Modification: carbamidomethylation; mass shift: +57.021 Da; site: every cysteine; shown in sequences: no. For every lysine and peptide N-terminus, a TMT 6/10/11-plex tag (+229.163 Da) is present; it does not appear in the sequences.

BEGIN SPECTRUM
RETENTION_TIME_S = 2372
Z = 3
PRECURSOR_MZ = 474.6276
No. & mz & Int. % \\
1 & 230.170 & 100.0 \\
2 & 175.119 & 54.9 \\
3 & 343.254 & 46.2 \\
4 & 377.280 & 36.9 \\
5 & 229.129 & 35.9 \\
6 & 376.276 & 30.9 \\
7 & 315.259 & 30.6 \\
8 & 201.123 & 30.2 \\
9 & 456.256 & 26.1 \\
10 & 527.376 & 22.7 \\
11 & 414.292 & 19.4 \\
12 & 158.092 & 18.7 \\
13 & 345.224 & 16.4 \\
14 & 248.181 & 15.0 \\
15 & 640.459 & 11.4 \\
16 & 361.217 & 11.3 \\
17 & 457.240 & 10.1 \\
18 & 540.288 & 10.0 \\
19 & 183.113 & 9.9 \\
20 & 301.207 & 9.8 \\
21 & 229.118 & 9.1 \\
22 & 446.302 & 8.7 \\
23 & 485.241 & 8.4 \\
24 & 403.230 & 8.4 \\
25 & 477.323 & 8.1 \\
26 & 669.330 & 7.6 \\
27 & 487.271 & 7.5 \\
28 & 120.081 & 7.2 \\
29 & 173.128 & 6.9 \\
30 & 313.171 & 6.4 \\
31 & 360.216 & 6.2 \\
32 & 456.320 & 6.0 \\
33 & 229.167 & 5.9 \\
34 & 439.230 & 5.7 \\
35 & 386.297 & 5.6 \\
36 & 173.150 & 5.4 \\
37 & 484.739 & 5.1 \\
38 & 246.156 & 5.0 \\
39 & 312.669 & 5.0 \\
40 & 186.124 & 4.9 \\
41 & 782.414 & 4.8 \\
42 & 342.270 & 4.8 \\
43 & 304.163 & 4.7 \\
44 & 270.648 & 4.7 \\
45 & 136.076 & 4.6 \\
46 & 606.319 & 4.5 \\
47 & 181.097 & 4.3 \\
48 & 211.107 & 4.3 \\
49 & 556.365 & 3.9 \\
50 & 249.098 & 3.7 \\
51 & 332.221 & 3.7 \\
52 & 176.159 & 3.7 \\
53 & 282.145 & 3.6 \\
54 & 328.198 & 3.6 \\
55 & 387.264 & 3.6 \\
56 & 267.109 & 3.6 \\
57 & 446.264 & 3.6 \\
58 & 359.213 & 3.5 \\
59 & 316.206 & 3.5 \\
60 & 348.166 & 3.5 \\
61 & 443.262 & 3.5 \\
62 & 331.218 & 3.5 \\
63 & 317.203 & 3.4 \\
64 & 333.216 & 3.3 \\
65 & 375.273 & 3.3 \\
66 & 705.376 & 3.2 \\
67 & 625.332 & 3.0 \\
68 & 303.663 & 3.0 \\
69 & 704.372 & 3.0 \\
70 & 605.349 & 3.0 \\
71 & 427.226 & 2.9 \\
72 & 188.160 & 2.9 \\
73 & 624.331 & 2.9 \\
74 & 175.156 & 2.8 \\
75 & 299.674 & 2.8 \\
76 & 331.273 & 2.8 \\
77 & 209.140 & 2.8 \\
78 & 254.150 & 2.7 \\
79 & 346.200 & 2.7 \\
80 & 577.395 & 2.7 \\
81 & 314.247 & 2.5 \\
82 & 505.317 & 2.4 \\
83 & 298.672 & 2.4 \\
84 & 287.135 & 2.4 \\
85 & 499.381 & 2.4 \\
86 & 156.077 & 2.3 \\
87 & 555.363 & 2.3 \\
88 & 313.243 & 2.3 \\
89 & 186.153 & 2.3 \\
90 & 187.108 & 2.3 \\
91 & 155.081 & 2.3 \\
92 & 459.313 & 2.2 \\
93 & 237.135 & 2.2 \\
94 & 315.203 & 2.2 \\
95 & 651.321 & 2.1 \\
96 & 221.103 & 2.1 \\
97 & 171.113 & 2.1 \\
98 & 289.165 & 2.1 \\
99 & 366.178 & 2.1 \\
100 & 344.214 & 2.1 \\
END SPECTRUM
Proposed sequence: AILLLEHVER 0.99
PTMs: only the fixed ones; Chemical formula: C62[13C]4H113N16[15N]O17; Precursor error: +0.3 ppm; Matched intensity: 34%; Bond coverage: 9 of 9; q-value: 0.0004; Protein's organism: Rattus norvegicus; Neutral mass: 1420.861 Da; Residues the ladder does not order: none
Peak identities: 230.170 is tag ion, 175.119 is y(1), 527.376 is b(3), 414.292 is b(2), 158.092 is y(1)-NH3, 640.459 is b(4), 540.288 is y(4), 301.207 is b(1), 403.230 is y(3), 669.330 is y(5), 386.297 is a(2), 782.414 is y(6), 304.163 is y(2), 270.648 is y(4)²⁺, 348.166 is EHV-H2O internal, 287.135 is y(2)-NH3, 499.381 is a(3), 651.321 is y(5)-H2O, 366.178 is EHV internal

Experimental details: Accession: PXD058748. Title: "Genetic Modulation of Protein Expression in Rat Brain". In terms of species, the sample is from Rattus norvegicus. Conditions of this sample: material: whole brain. The sample was digested using trypsin. Precursors were fragmented using HCD; instrument: Orbitrap Fusion.